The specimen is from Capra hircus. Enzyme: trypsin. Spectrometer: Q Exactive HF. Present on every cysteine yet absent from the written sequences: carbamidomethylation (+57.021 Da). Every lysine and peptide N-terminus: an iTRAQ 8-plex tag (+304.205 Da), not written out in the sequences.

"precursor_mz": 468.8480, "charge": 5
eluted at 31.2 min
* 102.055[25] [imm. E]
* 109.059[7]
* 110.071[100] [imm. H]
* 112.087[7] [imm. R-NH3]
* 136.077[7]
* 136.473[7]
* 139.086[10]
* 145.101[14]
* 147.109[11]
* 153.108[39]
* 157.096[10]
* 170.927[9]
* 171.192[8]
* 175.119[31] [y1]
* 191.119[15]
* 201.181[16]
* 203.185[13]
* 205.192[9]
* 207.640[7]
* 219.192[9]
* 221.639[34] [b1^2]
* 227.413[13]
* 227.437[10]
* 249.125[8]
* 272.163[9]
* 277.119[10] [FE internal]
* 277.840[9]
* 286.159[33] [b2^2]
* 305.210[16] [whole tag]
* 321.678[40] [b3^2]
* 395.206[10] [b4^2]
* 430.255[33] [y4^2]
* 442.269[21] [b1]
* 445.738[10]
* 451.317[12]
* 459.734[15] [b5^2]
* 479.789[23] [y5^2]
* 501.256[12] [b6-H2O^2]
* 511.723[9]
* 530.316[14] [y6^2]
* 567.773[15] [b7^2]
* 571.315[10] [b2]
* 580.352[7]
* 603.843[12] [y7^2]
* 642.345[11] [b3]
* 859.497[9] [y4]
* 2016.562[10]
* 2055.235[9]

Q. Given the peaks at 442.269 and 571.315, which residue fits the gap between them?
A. The distance between the peaks is 129.046, which fits the residue mass of glutamate (E), 129.043.

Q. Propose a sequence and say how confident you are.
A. HEAFETDFTVHKDR
Match confidence: near certain

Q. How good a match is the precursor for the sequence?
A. The error is -3.6 ppm, given a calculated m/z of 468.8497.

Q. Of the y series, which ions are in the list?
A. y1, y4, y5, y6 and y7.

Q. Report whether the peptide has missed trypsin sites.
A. 1 (after K12).

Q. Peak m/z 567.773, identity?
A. mz=567.773; ion=b7^2; description=the first 7 residues (HEAFETD), charge 2+